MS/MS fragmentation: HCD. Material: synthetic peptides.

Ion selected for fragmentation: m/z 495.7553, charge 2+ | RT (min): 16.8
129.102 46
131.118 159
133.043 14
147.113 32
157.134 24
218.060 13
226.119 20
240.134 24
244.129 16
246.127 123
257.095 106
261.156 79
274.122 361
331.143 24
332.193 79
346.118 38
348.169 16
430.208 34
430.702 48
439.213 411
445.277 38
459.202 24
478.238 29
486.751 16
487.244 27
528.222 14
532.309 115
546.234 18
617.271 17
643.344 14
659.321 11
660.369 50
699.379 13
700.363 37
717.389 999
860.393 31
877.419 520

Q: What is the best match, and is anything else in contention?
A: IC[Carbamidomethyl]GQSLANK
Reliability: very strong, 99%

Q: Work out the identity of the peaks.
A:
129.10: y1-H2O
133.04: immonium C(cam)
147.11: y1
218.06: internal C[Carbamidomethyl]G
244.13: y2-NH3
246.13: a2
261.16: y2
274.12: b2
331.14: b3
332.19: y3
346.12: internal C[Carbamidomethyl]GQ
430.21: y8-H2O^2
430.70: y8-NH3^2
439.21: y8^2
445.28: y4
459.20: b4
486.75: prec-H2O^2
487.24: prec-NH3^2
528.22: b5-H2O
532.31: y5
546.23: b5
643.34: y6-NH3
659.32: b6
660.37: y6
699.38: y7-H2O
700.36: y7-NH3
717.39: y7
860.39: y8-NH3
877.42: y8

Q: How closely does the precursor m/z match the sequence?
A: Error in ppm: -0.4 (calculated m/z 495.7555).

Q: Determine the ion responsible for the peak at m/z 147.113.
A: At m/z 147.113: y1, corresponding to the last residue (K), charge 1+.

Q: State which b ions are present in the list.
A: b2, b3, b4, b5 and b6.

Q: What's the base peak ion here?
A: The signal at m/z 717.389 is annotated y7: the last 7 residues (GQSLANK), charge 1+.